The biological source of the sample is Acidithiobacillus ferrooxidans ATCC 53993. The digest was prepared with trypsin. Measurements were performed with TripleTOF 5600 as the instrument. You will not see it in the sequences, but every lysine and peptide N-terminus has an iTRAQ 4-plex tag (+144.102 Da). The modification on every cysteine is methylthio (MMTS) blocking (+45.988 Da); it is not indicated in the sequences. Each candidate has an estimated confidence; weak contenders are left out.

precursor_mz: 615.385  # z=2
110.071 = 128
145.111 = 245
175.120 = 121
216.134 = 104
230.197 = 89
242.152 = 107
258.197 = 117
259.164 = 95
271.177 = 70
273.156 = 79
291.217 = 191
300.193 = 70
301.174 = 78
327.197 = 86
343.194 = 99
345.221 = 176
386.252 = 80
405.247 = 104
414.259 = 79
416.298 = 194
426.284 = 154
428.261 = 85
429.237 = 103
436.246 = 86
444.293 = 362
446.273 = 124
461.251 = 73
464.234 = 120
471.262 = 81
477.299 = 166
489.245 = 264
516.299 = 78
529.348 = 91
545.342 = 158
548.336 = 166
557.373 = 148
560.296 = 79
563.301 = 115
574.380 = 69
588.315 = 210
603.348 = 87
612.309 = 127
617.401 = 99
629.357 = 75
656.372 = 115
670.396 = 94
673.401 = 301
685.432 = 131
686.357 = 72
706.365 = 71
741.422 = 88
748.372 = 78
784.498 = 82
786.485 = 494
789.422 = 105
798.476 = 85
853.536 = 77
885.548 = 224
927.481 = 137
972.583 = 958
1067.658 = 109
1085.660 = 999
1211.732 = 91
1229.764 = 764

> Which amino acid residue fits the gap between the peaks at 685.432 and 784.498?
Spacing 99.066 -> valine (V), residue mass 99.068.

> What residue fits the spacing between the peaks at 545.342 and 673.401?
The match is glutamine (Q): gap 128.059, residue mass 128.059.

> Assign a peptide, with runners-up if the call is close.
LSVLQVSAIR - confident, 99%

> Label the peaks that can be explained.
cleaved tag	145.11
y1	175.12
a1	230.20
b1	258.20
y2-NH3	271.18
internal SVL	300.19
b2	345.22
a3	416.30
b3-H2O	426.28
y4-H2O	428.26
b3	444.29
y4	446.27
y5	545.34
b4	557.37
y6-NH3	656.37
y6	673.40
b5	685.43
b6	784.50
y7	786.49
b7-H2O	853.54
y8	885.55
y9	972.58
p	1229.76

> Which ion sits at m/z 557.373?
Ion b4 is the peak at m/z 557.373: the first 4 residues (LSVL), charge 1+.